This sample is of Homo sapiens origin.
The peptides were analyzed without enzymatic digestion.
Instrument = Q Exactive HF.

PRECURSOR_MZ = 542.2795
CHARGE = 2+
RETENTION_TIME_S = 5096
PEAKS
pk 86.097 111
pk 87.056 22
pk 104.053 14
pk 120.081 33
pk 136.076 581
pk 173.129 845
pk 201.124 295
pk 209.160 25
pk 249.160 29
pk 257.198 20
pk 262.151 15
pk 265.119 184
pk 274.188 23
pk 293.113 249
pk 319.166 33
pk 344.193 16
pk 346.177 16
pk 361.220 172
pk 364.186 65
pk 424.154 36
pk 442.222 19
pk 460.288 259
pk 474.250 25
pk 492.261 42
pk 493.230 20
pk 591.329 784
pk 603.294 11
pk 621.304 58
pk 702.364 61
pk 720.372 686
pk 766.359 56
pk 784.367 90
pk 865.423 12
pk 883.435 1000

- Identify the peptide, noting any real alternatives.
  SLYEMVSRV 0.99

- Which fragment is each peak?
  274.188 y2 | 361.220 y3 | 460.288 y4 | 591.329 y5 | 720.372 y6 | 883.435 y7 | 442.222 y7++ | 201.124 b2 | 364.186 b3 | 493.230 b4 | 344.193 y3-NH3 | 702.364 y6-H2O | 865.423 y7-H2O | 346.177 b3-H2O | 173.129 a2 | 265.119 int YE-CO | 293.113 int YE | 424.154 int YEM | 474.250 int MVSR | 86.097 L/I immonium | 104.053 M immonium | 136.076 Y immonium